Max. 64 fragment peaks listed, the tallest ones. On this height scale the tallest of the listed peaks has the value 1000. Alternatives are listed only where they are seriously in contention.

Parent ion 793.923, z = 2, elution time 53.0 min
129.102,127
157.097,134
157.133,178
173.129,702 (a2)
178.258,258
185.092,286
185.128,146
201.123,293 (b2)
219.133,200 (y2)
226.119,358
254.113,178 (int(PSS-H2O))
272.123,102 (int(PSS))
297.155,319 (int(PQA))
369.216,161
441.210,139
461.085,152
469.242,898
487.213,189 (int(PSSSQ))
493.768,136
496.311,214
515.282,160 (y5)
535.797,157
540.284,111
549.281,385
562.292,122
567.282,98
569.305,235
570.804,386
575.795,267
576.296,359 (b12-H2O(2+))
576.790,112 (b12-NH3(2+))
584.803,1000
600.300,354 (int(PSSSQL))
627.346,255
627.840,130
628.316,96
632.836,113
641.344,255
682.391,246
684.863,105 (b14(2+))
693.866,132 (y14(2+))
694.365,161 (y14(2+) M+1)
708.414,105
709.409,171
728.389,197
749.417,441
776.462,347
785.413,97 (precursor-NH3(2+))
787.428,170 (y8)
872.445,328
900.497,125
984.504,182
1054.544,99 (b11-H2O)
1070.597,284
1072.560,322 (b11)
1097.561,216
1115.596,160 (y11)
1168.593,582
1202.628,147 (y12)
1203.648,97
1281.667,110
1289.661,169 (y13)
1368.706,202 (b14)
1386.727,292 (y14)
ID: SLPSSSQLKGSPQAIS
Assignment confidence: highly likely
Competing matches: none close
Theoretical neutral mass: 1585.8312 Da
Bond coverage: 7 of 15
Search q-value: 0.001

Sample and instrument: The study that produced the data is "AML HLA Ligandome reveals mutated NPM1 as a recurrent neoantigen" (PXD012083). Source species: Homo sapiens. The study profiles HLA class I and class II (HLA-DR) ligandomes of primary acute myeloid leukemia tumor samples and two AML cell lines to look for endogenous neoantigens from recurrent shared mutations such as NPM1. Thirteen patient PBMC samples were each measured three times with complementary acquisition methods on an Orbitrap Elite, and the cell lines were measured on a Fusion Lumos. Experimental condition: clinical group: acute myeloid leukemia; extract: HLA-bound peptides (immunoprecipitation). No protease was used to prepare these peptides. The spectra were recorded with HCD fragmentation.